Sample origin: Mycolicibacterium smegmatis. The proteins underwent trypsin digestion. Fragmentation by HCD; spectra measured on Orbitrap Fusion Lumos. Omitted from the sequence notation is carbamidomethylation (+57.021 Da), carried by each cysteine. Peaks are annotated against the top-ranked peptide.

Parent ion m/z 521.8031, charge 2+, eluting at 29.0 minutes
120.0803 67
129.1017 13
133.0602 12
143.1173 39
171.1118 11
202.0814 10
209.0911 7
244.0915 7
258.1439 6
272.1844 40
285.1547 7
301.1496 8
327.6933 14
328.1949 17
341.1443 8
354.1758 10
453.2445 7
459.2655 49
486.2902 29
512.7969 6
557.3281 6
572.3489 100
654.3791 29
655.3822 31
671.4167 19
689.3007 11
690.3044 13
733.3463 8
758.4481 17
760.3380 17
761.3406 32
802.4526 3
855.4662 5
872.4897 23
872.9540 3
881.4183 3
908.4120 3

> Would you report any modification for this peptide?
Nope.

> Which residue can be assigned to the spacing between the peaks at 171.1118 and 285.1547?
Peak-to-peak difference 114.0429; matches asparagine (N), residue mass 114.0429.

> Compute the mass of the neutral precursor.
(m/z − 1.00728) × 2 = 1041.592 Da.

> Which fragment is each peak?
459.2655 (y4); 572.3489 (y5); 671.4167 (y6); 758.4481 (y7); 872.4897 (y8); 171.1118 (b2); 285.1547 (b3); 855.4662 (y8-NH3); 354.1758 (b4-H2O); 453.2445 (b5-H2O); 143.1173 (a2); 512.7969 (parent-H2O++); 202.0814 (int NS); 301.1496 (int NSV)

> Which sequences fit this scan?
GINSVIGVQR [0.99]